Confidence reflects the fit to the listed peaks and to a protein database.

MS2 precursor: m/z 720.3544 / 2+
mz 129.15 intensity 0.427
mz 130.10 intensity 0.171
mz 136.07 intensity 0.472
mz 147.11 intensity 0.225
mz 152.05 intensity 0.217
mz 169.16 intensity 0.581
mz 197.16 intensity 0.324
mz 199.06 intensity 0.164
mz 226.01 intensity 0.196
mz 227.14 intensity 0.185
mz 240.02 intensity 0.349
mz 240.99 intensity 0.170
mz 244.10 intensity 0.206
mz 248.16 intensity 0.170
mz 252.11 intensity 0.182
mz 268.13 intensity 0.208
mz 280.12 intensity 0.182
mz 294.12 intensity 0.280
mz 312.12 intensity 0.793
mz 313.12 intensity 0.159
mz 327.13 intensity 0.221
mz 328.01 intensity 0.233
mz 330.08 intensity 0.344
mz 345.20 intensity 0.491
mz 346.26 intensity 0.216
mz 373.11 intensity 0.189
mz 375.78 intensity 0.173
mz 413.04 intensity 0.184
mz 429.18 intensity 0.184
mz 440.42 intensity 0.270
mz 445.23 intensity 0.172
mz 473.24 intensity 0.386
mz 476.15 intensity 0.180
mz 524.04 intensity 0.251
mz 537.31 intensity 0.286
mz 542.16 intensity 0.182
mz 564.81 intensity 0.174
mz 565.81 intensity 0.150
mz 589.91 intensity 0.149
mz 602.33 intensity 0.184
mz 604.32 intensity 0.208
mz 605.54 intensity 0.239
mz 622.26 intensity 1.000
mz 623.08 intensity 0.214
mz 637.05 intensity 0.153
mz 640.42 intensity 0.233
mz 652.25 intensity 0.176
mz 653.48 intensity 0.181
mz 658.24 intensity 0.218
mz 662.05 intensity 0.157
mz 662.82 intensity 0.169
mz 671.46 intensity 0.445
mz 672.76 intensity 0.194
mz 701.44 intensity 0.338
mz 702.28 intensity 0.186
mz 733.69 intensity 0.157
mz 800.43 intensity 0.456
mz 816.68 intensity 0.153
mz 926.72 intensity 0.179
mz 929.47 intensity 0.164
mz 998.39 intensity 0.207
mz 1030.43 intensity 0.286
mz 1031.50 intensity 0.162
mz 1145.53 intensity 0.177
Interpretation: T[Phospho]LDTEVVEKPTK (95%)
Mods: phosphorylation on T1
Calculated monoisotopic mass: 1438.6956 Da
Precursor error: -1.0 ppm
Bonds covered: 10 of 11
Organism: Mus musculus
Ions assigned: 129.15 [y1-H2O], 147.11 [y1], 197.16 [b2-H3PO4], 248.16 [y2], 312.12 [b3-H3PO4], 345.20 [y3], 473.24 [y4], 542.16 [b5-H3PO4], 602.33 [y5], 622.26 [b5-H2O], 623.08 [b5-H2O+i], 671.46 [precursor-H3PO4²⁺], 701.44 [y6], 702.28 [y6+i], 800.43 [y7], 929.47 [y8], 1030.43 [y9], 1031.50 [y9+i], 1145.53 [y10]

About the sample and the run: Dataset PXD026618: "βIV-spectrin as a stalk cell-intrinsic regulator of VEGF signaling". The sample material stems from Mus musculus. Data acquired on Orbitrap Fusion Lumos. Low-resolution MS/MS; allow 0.5 m/z on fragment masses.